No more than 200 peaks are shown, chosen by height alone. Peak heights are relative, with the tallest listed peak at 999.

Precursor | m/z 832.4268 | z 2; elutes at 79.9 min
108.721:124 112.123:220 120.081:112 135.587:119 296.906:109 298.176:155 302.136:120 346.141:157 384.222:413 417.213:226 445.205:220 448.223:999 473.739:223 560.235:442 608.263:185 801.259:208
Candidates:
1. [-17.0265]-QFSVDVFPVTIPM[+15.9949]GK (90%)
Mods: cyclisation to pyroglutamate on the N-terminus and oxidation on M13
Formula: C78H118N16O22S
Calculated monoisotopic mass: 1662.8327 Da
Precursor mass error: +3.8 ppm
Explained intensity: 71%
Bond coverage: 4 of 14
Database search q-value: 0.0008
Order taken from the database: Q1-S3, V6-I11, P12-K15
Assignments: y4 at 448.223, b3 at 346.141, b4 at 445.205, b5 at 560.235, y4-CH4SO at 384.222, a4 at 417.213, internal-PVT at 298.176, internal-SVD at 302.136, imm. F at 120.081

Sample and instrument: Proteins were subjected to digestion with trypsin. The experiment used Q Exactive as its mass spectrometer.